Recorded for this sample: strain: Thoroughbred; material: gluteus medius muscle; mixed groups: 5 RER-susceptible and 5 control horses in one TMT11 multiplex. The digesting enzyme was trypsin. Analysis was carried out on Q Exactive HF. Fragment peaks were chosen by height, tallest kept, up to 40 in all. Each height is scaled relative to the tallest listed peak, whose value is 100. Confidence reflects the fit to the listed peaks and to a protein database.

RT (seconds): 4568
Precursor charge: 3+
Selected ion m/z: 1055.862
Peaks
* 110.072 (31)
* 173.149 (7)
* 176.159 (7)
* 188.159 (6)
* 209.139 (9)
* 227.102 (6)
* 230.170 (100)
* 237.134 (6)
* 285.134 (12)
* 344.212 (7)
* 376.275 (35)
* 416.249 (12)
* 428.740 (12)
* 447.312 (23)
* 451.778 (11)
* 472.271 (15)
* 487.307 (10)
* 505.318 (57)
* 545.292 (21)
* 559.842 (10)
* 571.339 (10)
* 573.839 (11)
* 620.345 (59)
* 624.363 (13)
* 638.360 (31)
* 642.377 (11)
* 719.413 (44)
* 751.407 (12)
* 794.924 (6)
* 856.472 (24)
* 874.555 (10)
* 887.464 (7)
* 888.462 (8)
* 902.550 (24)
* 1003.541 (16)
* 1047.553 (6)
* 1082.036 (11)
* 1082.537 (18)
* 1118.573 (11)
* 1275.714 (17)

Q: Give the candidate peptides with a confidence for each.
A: [TMT6plex]-WEK[TMT6plex]PFEPESTTEQDFHVDEK[TMT6plex]
Confidence: secure
Could also be: -

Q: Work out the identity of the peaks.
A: imm. H (110.072); internal HV-CO (209.139); internal EP (227.102); intact tag (230.170); internal HV (237.134); internal FH (285.134); y_1 (376.275); b_1 (416.249); y_5²⁺ (428.740); b_3²⁺ (451.778); y_2-H2O (487.307); y_2 (505.318); b_2 (545.292); b_5²⁺ (573.839); y_3 (620.345); b_6²⁺ (638.360); y_4 (719.413); b_8²⁺ (751.407); b_9²⁺ (794.924); y_5 (856.472); a_3 (874.555); b_11-NH3²⁺ (887.464); b_3 (902.550); y_6 (1003.541); b_14²⁺ (1082.036); b_14²⁺ isotope (1082.537); y_7 (1118.573); b_6 (1275.714)

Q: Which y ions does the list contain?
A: y1, y2, y3, y4, y5, y6 and y7.

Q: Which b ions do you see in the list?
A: b1, b2, b3, b5, b6, b8, b9 and b14.

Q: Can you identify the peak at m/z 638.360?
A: m/z 638.360: b_6²⁺, the first 6 residues (WEKPFE), charge 2+.

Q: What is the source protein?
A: Serpin family A member 1 (SERPINA1, A0A5F5PRE7), residues 221 to 240; it is shared, with other genes numbering 9.